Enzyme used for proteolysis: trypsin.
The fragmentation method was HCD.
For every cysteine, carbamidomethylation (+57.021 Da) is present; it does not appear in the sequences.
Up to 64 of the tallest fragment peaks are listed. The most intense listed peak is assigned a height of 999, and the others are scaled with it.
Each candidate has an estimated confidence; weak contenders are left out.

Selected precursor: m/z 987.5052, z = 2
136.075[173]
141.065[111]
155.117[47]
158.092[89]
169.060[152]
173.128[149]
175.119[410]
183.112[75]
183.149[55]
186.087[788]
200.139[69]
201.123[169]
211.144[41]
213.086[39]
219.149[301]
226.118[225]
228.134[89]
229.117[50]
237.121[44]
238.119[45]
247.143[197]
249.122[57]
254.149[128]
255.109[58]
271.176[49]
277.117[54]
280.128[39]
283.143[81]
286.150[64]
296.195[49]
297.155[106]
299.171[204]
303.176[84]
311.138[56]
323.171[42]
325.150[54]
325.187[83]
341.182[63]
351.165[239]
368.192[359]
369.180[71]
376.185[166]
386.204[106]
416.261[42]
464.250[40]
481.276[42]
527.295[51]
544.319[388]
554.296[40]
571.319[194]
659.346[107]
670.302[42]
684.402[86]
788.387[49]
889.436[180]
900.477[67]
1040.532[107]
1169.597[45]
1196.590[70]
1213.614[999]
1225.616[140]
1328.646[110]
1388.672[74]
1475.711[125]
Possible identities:
1. ANLSIFDPQVTEDQIQR: 99%
Precursor mass error: +5.3 ppm; Bond coverage: 13 of 16; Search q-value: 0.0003; Neutral mass: 1972.996 Da; Order taken from the database: A1-N2, P8-V10
Peak assignments:
158.092	a2
169.060	b2-17
173.128	internal LS-28
175.119	y1
183.112	internal LS-18
186.087	b2
200.139	internal NL-28
201.123	internal LS
213.086	internal DP
226.118	internal PQ
228.134	internal NL
271.176	a3
286.150	y2-17
299.171	b3
303.176	y2
325.187	internal PQV
368.192	b4-18
369.180	b4-17
376.185	internal IFD
386.204	b4
416.261	y3
481.276	b5-18
527.295	y4-17
544.319	y4
659.346	y5
670.302	internal PQVTED
788.387	y6
889.436	y7
1196.590	y10-17
1213.614	y10
1328.646	y11
1475.711	y12